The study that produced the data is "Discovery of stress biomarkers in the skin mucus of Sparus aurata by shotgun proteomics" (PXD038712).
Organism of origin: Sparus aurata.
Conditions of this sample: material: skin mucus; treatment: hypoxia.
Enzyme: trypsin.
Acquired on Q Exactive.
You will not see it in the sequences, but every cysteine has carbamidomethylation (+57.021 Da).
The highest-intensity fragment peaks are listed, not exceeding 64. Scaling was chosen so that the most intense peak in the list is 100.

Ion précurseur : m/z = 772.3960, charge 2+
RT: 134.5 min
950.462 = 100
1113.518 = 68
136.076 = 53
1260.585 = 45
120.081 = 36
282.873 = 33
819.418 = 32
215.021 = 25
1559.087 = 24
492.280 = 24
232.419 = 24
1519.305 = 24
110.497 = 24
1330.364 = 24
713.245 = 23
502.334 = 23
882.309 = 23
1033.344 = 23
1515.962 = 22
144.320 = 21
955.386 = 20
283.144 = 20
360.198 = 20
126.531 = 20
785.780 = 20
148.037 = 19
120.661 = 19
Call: IGLFYMDSDLITR
Assignment confidence: 0.90
Calculated mass: 1542.7752 Da
Precursor error: +1.4 ppm
Cleavages seen: 5 of 12
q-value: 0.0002
Protein's organism: Sparus aurata
Measured neutral mass: 1542.777 Da
Peak labels:
- 120.081: imm(F)
- 136.076: imm(Y)
- 502.334: y4
- 819.418: y7
- 950.462: y8
- 1113.518: y9
- 1260.585: y10